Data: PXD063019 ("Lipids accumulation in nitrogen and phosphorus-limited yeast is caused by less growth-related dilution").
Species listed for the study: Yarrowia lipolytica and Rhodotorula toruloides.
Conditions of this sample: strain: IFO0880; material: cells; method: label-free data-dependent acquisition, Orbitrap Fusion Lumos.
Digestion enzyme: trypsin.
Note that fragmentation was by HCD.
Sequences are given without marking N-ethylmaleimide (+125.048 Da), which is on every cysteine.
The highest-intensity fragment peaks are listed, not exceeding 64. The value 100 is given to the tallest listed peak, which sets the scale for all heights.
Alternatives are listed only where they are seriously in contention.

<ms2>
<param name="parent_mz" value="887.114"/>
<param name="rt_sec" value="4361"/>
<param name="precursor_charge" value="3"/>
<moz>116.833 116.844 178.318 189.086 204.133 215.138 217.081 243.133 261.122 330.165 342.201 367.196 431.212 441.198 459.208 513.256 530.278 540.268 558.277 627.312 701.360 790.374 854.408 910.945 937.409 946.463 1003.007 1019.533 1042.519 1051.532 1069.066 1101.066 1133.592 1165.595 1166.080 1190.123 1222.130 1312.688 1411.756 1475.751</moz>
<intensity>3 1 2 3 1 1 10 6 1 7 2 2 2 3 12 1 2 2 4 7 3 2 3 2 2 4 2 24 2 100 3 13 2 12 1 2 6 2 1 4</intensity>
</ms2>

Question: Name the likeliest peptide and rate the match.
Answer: SELEVPIAIRPTSETVM(ox)YPYYGK - very high

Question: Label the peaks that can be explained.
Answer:
- y2, 204.13
- y3, 367.20
- y5, 627.31
- y6, 790.37
- y7, 937.41
- y14²⁺, 854.41
- y15²⁺, 910.95
- y16²⁺, 946.46
- y17²⁺, 1003.01
- y18²⁺, 1051.53
- y19²⁺, 1101.07
- y20²⁺, 1165.60
- y21²⁺, 1222.13
- b2, 217.08
- b3, 330.17
- b4, 459.21
- b5, 558.28
- y18-CH4SO²⁺, 1019.53
- y18-H2O²⁺, 1042.52
- y19-CH4SO²⁺, 1069.07
- y20-CH4SO²⁺, 1133.59
- y21-CH4SO²⁺, 1190.12
- b4-H2O, 441.20
- b5-H2O, 540.27
- a2, 189.09
- a4, 431.21
- a5, 530.28
- int EL-CO, 215.14
- int EL, 243.13
- int YP, 261.12
- int LEV, 342.20

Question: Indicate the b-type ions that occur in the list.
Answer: b2, b3, b4 and b5.

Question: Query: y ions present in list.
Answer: y2, y3, y5, y6, y7, y14, y15, y16, y17, y18, y19, y20 and y21.

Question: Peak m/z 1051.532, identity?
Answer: m/z 1051.532 is identified as y18²⁺, representing the last 18 residues (PIAIRPTSETVMYPYYGK), charge 2+.

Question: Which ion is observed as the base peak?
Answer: m/z 1051.532 is identified as y18²⁺, representing the last 18 residues (PIAIRPTSETVMYPYYGK), charge 2+.